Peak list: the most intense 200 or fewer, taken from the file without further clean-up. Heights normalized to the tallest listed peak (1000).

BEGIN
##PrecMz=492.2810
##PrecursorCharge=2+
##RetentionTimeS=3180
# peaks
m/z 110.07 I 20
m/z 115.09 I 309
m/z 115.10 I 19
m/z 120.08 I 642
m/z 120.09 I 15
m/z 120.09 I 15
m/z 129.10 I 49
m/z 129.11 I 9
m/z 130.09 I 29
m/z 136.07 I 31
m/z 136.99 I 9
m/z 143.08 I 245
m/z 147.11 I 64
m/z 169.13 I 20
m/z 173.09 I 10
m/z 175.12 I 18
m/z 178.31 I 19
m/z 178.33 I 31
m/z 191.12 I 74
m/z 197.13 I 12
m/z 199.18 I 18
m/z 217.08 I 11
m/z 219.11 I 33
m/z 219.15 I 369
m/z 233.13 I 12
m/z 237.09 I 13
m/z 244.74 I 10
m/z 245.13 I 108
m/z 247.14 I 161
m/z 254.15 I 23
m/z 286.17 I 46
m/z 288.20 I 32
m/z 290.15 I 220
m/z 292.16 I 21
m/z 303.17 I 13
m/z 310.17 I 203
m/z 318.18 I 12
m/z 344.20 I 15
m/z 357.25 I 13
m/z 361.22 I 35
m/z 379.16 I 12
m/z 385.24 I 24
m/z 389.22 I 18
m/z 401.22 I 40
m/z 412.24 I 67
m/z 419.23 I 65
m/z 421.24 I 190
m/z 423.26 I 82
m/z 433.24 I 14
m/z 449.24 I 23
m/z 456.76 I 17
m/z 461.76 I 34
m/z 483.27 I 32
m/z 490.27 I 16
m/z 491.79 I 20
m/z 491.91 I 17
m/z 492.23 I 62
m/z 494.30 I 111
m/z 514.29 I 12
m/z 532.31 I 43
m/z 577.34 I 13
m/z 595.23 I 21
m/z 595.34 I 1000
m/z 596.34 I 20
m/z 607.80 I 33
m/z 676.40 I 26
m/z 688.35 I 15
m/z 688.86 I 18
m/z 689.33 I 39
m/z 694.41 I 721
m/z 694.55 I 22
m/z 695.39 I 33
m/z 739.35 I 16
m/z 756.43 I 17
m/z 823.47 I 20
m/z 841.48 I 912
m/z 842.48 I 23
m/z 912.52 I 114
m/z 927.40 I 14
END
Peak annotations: 147.11 = y1 +K, 310.17 = y2 +Y, 423.26 = y3 +I, 494.30 = y4 +A, 595.34 = y5 +T, 694.41 = y6 +V, 841.48 = y7 +F, 421.24 = y7^2, 912.52 = y8 +A, 456.76 = y8^2, 143.08 = b2 +AA, 290.15 = b3 +F, 389.22 = b4 +V, 490.27 = b5 +T, 129.10 = y1-18, 130.09 = y1-17, 292.16 = y2-18, 676.40 = y6-18, 823.47 = y7-18, 412.24 = y7-18^2, 115.09 = a2, 361.22 = a4, 483.27 = precursor-18^2, 173.09 = int(TA), 191.12 = int(AF-28), 219.11 = int(AF), 219.15 = int(FV-28), 247.14 = int(FV), 286.17 = int(TAI), 318.18 = int(AFV), 385.24 = int(VTAI), 419.23 = int(AFVT), 449.24 = int(TAIY), 120.08 = Imm-F, 136.07 = Imm-Y, 596.34 = y5 13C, 842.48 = y7 13C
Assignment: AAFVTAIYK - 99%
Modifications: none
Molecular formula: C48H74N10O12
Calculated mass: 982.5488 Da
Matched intensity: 86%
Bonds covered: 8 of 8
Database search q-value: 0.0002
Measured neutral mass: 982.547 Da
Order not shown by the fragments: none

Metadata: The study's record names Yarrowia lipolytica and Rhodotorula toruloides. Sample conditions: strain: IFO0880; material: cells; method: label-free data-dependent acquisition, Orbitrap Fusion Lumos. The protein sample was treated with trypsin for digestion. Fragmentation = HCD.